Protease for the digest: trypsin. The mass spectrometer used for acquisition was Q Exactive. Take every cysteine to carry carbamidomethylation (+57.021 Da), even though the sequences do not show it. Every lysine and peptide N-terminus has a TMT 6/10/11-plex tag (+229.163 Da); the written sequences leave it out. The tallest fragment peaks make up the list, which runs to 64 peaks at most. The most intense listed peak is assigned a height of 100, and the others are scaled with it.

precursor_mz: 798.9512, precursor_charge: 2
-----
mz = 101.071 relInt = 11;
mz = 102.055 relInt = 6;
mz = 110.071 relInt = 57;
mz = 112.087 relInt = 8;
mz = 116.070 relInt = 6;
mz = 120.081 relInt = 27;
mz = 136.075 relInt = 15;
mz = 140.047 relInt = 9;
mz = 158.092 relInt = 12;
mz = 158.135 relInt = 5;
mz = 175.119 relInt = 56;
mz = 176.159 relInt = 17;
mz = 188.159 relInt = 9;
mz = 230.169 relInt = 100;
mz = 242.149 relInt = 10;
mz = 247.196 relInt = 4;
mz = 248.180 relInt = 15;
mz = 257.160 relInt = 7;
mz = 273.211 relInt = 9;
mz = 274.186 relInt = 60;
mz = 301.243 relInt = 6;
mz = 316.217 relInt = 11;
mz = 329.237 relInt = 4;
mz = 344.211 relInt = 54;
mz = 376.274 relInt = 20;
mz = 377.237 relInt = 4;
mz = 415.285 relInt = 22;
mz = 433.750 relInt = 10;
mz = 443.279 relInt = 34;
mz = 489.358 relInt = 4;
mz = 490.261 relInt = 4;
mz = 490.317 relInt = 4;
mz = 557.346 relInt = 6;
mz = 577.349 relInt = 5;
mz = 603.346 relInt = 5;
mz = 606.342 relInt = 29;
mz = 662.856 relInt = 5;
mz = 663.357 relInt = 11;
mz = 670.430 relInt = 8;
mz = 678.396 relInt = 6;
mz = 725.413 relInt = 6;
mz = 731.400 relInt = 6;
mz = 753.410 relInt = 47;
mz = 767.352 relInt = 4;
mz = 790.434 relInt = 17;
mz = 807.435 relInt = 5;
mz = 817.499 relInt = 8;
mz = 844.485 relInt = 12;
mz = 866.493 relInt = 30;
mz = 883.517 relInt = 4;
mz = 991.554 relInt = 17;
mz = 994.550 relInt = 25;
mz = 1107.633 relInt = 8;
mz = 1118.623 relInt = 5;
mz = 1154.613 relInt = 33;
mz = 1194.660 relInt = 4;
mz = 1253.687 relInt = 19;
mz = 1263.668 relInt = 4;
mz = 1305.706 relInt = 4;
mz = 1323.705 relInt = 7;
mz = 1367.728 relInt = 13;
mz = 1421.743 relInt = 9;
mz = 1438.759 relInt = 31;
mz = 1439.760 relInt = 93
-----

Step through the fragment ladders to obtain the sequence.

The precursor's neutral mass is 1595.888 Da, given m/z 798.9512 and charge 2+.

y fragments, read from the C-terminus, starting with one water and one proton (19.018):
y1 175.119: +156.101 = R
y2 274.186: +99.067 = V
y4 490.261: +216.075 = a gap that may be D + T, or E + S (this step gives no order)
y5 603.346: +113.085 = L/I
y6 731.400: +128.054 = Q
y7 844.485: +113.085 = L/I
y8 991.554: +147.069 = F
y9 1154.613: +163.059 = Y
y10 1253.687: +99.074 = V
What is left from the last y ion to MH+: 343.21 = N with the terminal +229.16

b fragments, read from the N-terminus, starting with one proton (1.007):
b1 344.211: +343.204 = N with the terminal +229.16
b2 443.279: +99.068 = V
b3 606.342: +163.063 = Y
b4 753.410: +147.068 = F
b5 866.493: +113.083 = L/I
b6 994.550: +128.057 = Q
b7 1107.633: +113.083 = L/I
b8 1194.660: +87.027 = S
b9 1323.705: +129.045 = E
Last b ion to MH+ minus water: 255.18 = a gap that may be R + V (this step gives no order)

So the match is NVYFLQLSEVR, and its mass works out to 1595.887 Da. Telling L from I takes more than these masses.

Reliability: 99%
Assigned peaks: 101.071 immonium Q; 102.055 immonium E; 112.087 immonium R-17; 120.081 immonium F; 136.075 immonium Y; 158.092 y1-17; 175.119 y1; 230.169 tag ion; 242.149 internal LQ; 257.160 y2-17; 274.186 y2; 316.217 a1; 344.211 b1; 415.285 a2; 443.279 b2; 490.261 y4; 603.346 y5; 606.342 b3; 725.413 a4; 731.400 y6; 753.410 b4; 790.434 p-17^2+; 844.485 y7; 866.493 b5; 991.554 y8; 994.550 b6; 1107.633 b7; 1154.613 y9; 1194.660 b8; 1253.687 y10; 1305.706 b9-18; 1323.705 b9